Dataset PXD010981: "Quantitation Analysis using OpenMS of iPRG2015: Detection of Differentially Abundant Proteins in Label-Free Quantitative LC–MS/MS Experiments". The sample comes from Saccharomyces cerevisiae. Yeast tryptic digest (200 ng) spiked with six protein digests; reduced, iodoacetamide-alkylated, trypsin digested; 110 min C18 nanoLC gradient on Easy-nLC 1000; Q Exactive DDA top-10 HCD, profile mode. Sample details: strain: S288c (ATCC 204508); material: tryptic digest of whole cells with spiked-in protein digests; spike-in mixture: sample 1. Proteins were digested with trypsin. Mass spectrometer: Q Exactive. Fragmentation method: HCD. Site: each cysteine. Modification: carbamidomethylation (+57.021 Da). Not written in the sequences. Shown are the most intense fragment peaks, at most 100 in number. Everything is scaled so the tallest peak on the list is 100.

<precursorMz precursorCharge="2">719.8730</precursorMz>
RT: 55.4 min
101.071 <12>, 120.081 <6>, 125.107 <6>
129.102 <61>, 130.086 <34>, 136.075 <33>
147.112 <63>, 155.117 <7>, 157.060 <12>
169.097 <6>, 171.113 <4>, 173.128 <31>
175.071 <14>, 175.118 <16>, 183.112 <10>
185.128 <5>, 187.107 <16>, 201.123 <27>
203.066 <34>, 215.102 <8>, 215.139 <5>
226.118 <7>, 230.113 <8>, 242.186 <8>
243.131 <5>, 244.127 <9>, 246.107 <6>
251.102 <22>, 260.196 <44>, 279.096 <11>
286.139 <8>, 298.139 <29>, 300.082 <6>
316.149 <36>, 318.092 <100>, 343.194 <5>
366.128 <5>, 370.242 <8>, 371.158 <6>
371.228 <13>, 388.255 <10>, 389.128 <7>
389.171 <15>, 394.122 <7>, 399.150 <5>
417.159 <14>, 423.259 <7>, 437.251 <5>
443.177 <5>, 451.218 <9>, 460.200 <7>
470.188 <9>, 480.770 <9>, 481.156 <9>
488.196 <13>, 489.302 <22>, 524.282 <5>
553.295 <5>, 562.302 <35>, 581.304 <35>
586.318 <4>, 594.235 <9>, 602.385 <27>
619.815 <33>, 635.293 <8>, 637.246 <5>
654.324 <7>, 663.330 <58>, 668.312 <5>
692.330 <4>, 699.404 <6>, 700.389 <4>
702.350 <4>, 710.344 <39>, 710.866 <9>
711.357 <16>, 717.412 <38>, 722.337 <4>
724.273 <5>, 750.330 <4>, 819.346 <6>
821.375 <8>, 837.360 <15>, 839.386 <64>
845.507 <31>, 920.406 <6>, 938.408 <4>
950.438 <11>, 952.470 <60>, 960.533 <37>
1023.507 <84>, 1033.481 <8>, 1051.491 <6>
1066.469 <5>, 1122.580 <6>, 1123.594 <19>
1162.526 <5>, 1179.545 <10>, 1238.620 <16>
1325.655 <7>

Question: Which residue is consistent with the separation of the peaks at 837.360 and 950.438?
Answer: Peak-to-peak difference 113.078; matches leucine or isoleucine (L/I), residue mass 113.084.

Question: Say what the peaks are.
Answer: 147.112 y1 +K, 260.196 y2 +L, 388.255 y3 +Q, 489.302 y4 +T, 602.385 y5 +L, 717.412 y6 +D, 845.507 y7 +K, 423.259 y7++, 960.533 y8 +D, 480.770 y8++, 1123.594 y9 +Y, 562.302 y9++, 1238.620 y10 +D, 619.815 y10++, 1325.655 y11 +S, 663.330 y11++, 201.123 b2 +LS, 316.149 b3 +D, 594.235 b5 +YD, 722.337 b6 +K, 837.360 b7 +D, 950.438 b8 +L, 1051.491 b9 +T, 1179.545 b10 +Q, 129.102 y1-H2O, 130.086 y1-NH3, 242.186 y2-H2O, 370.242 y3-H2O, 371.228 y3-NH3, 699.404 y6-H2O, 700.389 y6-NH3, 553.295 y9-H2O++, 654.324 y11-H2O++, 183.112 b2-H2O, 298.139 b3-H2O, 819.346 b7-H2O, 1033.481 b9-H2O, 1162.526 b10-NH3, 173.128 a2, 710.866 parent-H2O++, 711.357 parent-NH3++, 175.071 int(SD-CO), 203.066 int(SD), 215.139 int(LT), 230.113 int(TQ), 244.127 int(DK), 251.102 int(DY-CO), 279.096 int(DY), 343.194 int(LTQ), 366.128 int(SDY), 394.122 int(DYD), 481.156 int(SDYD), 101.071 immonium Q, 136.075 immonium Y

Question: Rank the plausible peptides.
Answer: LSDYDKDLTQLK
Estimated confidence: very strong

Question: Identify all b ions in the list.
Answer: b2, b3, b5, b6, b7, b8, b9 and b10.

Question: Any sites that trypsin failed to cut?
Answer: No cut occurred after K6, so the count is 1.

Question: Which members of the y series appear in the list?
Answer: y1, y2, y3, y4, y5, y6, y7, y8, y9, y10 and y11.